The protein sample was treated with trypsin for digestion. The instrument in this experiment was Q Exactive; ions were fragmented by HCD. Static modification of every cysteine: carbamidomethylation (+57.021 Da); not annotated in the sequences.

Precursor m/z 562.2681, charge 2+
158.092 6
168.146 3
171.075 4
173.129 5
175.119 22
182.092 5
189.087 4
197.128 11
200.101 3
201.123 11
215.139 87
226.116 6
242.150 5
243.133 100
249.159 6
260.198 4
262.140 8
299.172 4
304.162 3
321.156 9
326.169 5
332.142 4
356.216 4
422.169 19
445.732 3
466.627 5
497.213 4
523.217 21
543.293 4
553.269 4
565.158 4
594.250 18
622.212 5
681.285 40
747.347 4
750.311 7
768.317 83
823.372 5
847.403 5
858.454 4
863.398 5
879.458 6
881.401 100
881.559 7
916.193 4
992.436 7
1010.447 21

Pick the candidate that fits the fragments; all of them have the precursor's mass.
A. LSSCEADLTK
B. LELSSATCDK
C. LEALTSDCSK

Final answer: B, LELSSATCDK. b and y ions matched in the spectrum: 2 for A, 10 for B and 3 for C.

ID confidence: 99%
Interpreted peaks: 173.129 [int(LS-CO)] | 201.123 [int(LS)] | 215.139 [a2] | 243.133 [b2] | 262.140 [y2] | 332.142 [y6-H2O++] | 356.216 [b3] | 422.169 [y3] | 497.213 [y9-NH3++] | 523.217 [y4] | 594.250 [y5] | 681.285 [y6] | 750.311 [y7-H2O] | 768.317 [y7] | 863.398 [y8-H2O] | 881.401 [y8] | 992.436 [y9-H2O] | 1010.447 [y9]